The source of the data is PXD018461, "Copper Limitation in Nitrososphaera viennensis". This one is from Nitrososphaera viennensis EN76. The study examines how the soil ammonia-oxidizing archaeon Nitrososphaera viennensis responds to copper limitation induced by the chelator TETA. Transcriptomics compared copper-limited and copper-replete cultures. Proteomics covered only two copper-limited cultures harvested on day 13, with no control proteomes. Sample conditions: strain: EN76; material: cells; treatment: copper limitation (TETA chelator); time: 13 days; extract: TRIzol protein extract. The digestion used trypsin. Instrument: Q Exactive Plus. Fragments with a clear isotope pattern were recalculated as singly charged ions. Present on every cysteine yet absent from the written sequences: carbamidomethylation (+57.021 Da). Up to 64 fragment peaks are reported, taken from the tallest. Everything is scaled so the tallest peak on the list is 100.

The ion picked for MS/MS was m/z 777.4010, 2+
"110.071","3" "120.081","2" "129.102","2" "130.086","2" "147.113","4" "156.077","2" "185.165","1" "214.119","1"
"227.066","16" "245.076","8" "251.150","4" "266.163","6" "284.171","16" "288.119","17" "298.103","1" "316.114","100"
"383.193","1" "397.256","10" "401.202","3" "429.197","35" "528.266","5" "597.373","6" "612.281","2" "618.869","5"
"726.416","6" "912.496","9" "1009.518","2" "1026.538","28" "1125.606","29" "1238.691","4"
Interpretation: (ac)-SDAIVNWESIIHK [0.99]
Mods: acetylation on the N-terminus | Calculated monoisotopic mass: 1552.7886 Da | Protein: DUF2171 domain-containing protein (NVIE_006220, A0A060HMM2) | Taxon: Nitrososphaera viennensis
Fragment annotation:
110.071	imm(H)
129.102	y1-H2O+
130.086	y1-NH3+
147.113	y1+
214.119	internal VN
227.066	b2-H2O+
245.076	b2+
251.150	internal IH
266.163	y2-H2O+
284.171	y2+
288.119	a3+
298.103	b3-H2O+
316.114	b3+
397.256	y3+
401.202	a4+
429.197	b4+
528.266	b5+
597.373	y5+
726.416	y6+
912.496	y7+
1009.518	y8-NH3+
1026.538	y8+
1125.606	y9+
1238.691	y10+